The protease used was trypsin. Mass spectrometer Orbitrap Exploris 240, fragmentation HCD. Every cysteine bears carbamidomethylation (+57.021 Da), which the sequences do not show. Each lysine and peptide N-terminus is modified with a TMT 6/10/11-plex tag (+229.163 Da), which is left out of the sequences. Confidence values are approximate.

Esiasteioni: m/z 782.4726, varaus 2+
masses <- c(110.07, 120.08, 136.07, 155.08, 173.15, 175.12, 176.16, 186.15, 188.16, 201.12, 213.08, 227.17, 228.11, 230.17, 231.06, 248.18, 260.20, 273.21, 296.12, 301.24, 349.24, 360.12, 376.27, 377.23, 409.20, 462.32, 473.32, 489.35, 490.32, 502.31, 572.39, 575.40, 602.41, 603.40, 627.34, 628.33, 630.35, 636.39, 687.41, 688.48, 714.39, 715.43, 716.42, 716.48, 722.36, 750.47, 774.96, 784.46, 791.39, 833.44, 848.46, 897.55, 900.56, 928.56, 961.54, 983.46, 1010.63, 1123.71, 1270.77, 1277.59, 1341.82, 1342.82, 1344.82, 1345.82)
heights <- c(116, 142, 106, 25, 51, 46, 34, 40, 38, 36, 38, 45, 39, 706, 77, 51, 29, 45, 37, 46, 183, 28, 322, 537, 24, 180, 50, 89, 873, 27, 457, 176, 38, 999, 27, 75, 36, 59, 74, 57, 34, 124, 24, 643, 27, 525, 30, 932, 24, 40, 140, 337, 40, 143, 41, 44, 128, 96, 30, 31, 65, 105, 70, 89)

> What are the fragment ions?
- 376.27: y(1)
- 489.35: y(2)
- 636.39: y(3)
- 848.46: y(5)
- 961.54: y(6)
- 377.23: b(1)
- 490.32: b(2)
- 603.40: b(3)
- 716.48: b(4)
- 928.56: b(6)
- 572.39: y(3)-CH4SO
- 687.41: y(4)-CH4SO
- 784.46: y(5)-CH4SO
- 897.55: y(6)-CH4SO
- 1010.63: y(7)-CH4SO
- 1123.71: y(8)-CH4SO
- 349.24: a(1)
- 462.32: a(2)
- 575.40: a(3)
- 688.48: a(4)
- 900.56: a(6)
- 750.47: parent-CH4SO++
- 213.08: internal PD
- 227.17: internal LI
- 360.12: internal PDM(+15.99)
- 120.08: imm. F
- 230.17: whole tag

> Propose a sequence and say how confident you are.
* FLILPDM(+15.99)LK (confidence 99%)

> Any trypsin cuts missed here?
No missed cleavages.

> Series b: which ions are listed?
b1, b2, b3, b4 and b6.

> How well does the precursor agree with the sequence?
The expected m/z is 782.4829, making the error -13.1 ppm.